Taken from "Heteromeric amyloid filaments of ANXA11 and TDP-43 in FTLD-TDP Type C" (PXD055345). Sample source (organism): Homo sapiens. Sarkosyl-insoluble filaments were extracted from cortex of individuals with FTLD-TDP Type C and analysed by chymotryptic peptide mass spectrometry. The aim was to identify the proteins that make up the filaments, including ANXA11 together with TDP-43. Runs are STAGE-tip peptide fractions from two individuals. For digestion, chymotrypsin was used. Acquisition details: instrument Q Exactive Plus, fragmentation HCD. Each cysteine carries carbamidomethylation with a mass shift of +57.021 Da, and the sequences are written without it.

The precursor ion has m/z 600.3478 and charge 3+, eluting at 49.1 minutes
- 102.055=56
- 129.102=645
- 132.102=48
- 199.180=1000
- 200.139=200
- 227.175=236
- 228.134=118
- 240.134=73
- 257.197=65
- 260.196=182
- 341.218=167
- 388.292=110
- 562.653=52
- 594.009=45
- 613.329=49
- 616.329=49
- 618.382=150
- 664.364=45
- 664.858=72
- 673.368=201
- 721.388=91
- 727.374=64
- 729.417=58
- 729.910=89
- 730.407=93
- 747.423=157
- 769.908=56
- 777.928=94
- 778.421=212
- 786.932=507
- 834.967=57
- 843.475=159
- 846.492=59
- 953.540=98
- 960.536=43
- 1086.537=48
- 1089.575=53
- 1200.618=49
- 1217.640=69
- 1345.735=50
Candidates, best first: {"LINIKQENVETEKKL": "very strong, 99%"}
Formula: C79H139N21O26; Share of listed intensity explained: 80%; Cleavages seen: 13 of 14; From protein: Kinesin heavy chain isoform 5C (KIF5C, O60282); Residues: 210-224; Precursor neutral mass: 1798.022 Da; Residues whose order the peaks leave open: T11-E12
Fragment annotation: 102.055 [immonium E]; 132.102 [y1+]; 199.180 [a2+]; 200.139 [int. IN-CO]; 227.175 [b2+]; 228.134 [int. IN]; 257.197 [int. KK]; 260.196 [y2+]; 341.218 [b3+]; 388.292 [y3+]; 562.653 [y14+++]; 618.382 [y5+]; 664.364 [y11-H2O++]; 664.858 [y11-NH3++]; 673.368 [y11++]; 729.417 [y6-H2O+]; 729.910 [y12++]; 730.407 [y12++ iso1]; 747.423 [y6+]; 777.928 [y13-H2O++]; 778.421 [y13-NH3++]; 786.932 [y13++]; 834.967 [y14-NH3++]; 843.475 [y14++]; 846.492 [y7+]; 953.540 [b8+]; 960.536 [y8+]; 1089.575 [y9+]; 1200.618 [y10-NH3+]; 1217.640 [y10+]; 1345.735 [y11+]